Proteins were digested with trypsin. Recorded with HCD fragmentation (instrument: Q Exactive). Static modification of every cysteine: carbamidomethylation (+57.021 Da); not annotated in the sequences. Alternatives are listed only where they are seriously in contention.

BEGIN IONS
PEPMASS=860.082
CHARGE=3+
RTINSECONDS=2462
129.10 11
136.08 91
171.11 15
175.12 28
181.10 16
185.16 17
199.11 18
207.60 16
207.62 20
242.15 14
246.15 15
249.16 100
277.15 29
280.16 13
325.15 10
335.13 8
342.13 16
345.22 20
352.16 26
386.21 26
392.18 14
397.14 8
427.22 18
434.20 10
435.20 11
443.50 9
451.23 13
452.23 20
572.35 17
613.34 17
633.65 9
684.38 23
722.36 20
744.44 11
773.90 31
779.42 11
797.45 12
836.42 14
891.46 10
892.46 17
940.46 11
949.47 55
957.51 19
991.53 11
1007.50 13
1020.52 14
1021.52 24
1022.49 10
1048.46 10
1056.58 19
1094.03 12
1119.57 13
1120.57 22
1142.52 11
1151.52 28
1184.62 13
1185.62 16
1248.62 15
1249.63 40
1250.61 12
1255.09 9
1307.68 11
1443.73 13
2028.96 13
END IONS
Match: YIDSSDPEDLHDLSGHLAGGIPNR
Est. probability: 90%
Modified residues: none; Chemical formula: C110H168N32O40; Monoisotopic mass: 2577.2096 Da; Share of listed intensity explained: 46%; Bond coverage: 11 of 23; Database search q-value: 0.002; Neutral mass: 2577.224 Da
Marked peaks: {"Imm-Y": 136.08, "int(GI)": 171.11, "y1+": 175.12, "int(LAG)": 242.15, "a2+": 249.16, "b2+": 277.15, "int(DPE)": 342.13, "y3+": 386.21, "b3+": 392.18, "y6+": 613.34, "y7+": 684.38, "y14++": 722.36, "y8+": 797.45, "y16++": 836.42, "y18-H2O++": 940.46, "y18++": 949.47, "y10+": 991.53, "y21++": 1094.03, "y22-H2O++": 1142.52, "y22++": 1151.52, "y14+": 1443.73}